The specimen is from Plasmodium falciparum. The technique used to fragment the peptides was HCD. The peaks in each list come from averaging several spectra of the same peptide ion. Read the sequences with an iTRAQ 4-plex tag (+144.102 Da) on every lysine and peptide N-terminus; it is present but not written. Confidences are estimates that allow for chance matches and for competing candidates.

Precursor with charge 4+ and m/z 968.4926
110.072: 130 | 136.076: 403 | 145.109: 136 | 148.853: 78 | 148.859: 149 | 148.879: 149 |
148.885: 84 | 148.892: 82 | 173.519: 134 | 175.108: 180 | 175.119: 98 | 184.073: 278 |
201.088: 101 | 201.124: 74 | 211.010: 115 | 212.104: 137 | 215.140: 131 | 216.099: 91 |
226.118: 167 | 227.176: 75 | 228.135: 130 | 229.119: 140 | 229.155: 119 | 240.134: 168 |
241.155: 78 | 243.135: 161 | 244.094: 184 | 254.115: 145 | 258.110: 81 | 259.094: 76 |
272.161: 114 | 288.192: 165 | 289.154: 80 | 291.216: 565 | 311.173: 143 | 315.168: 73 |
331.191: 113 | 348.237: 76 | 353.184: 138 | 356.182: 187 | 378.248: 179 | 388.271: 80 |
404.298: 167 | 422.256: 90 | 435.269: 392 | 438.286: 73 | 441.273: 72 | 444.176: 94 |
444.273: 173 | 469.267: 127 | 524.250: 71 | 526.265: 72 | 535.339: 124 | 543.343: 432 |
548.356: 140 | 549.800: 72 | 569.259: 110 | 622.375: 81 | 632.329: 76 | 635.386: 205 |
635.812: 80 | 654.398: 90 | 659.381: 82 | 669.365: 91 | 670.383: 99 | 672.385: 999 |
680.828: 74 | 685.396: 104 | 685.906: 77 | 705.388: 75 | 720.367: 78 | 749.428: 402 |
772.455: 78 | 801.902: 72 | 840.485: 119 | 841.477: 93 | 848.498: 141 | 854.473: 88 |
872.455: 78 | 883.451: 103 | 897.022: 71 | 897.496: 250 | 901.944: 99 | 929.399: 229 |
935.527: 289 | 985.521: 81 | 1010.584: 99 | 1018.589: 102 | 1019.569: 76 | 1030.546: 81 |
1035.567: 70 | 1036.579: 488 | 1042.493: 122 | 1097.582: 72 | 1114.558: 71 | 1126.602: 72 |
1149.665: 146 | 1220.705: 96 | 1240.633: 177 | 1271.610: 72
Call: WLVEPQIDDPNSNLEEAINEAEAITSVNSLGSK
Conf.: high, 99%
Next best: none found
Modifications: only the fixed ones
Formula: C162[13C]6H268N42[15N]2O60
Monoisotopic mass: 3869.9414 Da
Backbone bonds with an ion: 18 of 32
Marked peaks: 672.385 -> b4 | 291.216 -> y1 | 1036.579 -> y9 | 543.343 -> b3 | 749.428 -> y6 | 435.269 -> y3 | 935.527 -> y8 | 897.496 -> b6 | 635.386 -> y5 | 378.248 -> y2 | 1240.633 -> b9 | 444.273 -> b2 | 1149.665 -> y10 | 848.498 -> y7 | 548.356 -> y4 | 145.109 -> intact tag | 331.191 -> b1 | 569.259 -> internal PQIDD | 1010.584 -> b7 | 1220.705 -> y11 | 444.176 -> internal NEAE | 315.168 -> internal SNL | 526.265 -> internal PNSNL